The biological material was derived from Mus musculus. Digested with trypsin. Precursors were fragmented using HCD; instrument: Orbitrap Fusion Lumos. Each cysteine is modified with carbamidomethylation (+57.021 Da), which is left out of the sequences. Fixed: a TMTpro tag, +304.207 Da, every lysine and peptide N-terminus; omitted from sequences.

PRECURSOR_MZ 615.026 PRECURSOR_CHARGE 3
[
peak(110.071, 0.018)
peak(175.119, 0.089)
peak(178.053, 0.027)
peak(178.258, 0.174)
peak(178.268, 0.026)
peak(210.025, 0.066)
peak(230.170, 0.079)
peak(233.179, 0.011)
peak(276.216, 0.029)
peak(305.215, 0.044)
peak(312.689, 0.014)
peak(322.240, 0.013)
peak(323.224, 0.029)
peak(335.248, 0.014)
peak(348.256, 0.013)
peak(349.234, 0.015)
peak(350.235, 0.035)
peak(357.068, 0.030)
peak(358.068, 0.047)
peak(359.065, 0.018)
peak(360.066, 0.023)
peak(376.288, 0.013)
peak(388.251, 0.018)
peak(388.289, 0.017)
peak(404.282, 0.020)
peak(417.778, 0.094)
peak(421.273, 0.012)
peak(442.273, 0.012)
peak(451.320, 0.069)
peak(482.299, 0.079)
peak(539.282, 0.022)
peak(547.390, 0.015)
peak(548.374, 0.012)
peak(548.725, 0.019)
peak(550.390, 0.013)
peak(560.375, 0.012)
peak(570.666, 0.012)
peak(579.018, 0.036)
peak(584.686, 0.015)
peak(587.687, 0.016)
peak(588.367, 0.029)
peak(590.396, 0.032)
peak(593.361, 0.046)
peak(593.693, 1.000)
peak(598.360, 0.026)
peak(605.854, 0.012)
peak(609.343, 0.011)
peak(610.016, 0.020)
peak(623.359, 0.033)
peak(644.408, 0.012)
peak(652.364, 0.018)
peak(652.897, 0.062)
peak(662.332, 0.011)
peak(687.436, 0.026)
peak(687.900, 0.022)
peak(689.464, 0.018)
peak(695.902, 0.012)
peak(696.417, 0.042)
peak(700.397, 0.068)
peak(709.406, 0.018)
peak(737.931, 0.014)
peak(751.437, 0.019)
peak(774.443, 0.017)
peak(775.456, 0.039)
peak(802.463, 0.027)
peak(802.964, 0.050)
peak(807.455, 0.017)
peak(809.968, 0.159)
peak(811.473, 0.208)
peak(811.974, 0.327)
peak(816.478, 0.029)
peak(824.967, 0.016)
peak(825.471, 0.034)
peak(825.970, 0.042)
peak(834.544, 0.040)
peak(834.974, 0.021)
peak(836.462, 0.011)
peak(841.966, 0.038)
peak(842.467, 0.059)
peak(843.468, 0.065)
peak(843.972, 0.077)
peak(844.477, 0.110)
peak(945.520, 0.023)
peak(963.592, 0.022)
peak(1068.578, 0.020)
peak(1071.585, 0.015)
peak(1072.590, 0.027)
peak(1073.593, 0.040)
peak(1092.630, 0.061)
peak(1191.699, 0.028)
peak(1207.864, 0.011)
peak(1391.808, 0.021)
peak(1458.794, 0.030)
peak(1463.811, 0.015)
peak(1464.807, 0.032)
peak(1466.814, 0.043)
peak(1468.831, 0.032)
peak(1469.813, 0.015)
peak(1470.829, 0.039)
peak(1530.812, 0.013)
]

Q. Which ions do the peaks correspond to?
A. 175.119 -> y1 | 305.215 -> whole tag | 417.778 -> y5^2+ | 482.299 -> y6^2+ | 539.282 -> b2 | 588.367 -> b3-CH4SO | 590.396 -> y2-NH3 | 593.693 -> precursor-CH4SO^3+ | 609.343 -> precursor-NH3^3+ | 652.364 -> b3 | 652.897 -> y9^2+ | 687.436 -> b4-CH4SO | 687.900 -> y10-NH3^2+ | 689.464 -> y3-NH3 | 696.417 -> y10^2+ | 751.437 -> b4 | 816.478 -> b5-CH4SO | 825.970 -> b10-H2O^2+ | 834.544 -> y5 | 834.974 -> b10^2+ | 945.520 -> b6-CH4SO | 963.592 -> y6 | 1092.630 -> y7 | 1191.699 -> y8 | 1391.808 -> y10

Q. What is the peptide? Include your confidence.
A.
1. M[Oxidation]SLVEEGAVKR, very strong

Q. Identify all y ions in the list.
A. y1, y5, y6, y7, y8, y9 and y10.

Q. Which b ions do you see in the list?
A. b2, b3, b4 and b10.

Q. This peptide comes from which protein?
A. Glycogen phosphorylase, muscle form (Pygm, Q9WUB3), residues 429 to 439; it is shared, with other genes numbering 1.